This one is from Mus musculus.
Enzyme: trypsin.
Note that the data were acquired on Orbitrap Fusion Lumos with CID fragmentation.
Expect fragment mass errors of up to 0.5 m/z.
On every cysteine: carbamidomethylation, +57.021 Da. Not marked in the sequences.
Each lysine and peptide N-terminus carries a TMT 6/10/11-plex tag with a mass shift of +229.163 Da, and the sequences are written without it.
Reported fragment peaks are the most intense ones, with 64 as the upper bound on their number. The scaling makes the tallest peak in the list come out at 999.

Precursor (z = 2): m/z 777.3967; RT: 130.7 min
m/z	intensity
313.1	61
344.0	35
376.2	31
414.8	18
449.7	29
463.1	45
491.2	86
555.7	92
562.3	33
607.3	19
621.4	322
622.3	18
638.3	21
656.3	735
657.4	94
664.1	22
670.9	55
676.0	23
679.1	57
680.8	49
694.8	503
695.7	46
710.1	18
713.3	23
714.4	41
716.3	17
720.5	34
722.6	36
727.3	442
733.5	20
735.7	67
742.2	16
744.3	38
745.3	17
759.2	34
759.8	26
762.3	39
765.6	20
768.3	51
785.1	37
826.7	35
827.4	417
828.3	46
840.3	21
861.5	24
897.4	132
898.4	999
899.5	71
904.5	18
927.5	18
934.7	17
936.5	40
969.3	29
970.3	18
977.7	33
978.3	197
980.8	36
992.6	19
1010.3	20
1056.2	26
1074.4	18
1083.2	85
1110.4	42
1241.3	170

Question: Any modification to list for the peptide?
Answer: Nope.

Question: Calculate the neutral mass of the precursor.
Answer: 1552.779 Da, found by subtracting 1.00728 from the m/z and multiplying the difference by 2.

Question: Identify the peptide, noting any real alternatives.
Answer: AQDLGLAPDMFF
How sure: secure, 99%
Runners-up: none found

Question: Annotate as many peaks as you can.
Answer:
313.1  y2
656.3  y5
727.3  y6
840.3  y7
897.4  y8
1010.3  y9
714.4  b5
827.4  b6
898.4  b7
1110.4  b9
1241.3  b10
638.3  y5-18
978.3  b8-17
768.3  precursor-18(2+)
828.3  b6+i
899.5  b7+i

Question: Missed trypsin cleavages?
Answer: No, none.

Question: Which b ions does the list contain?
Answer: b5, b6, b7, b9 and b10.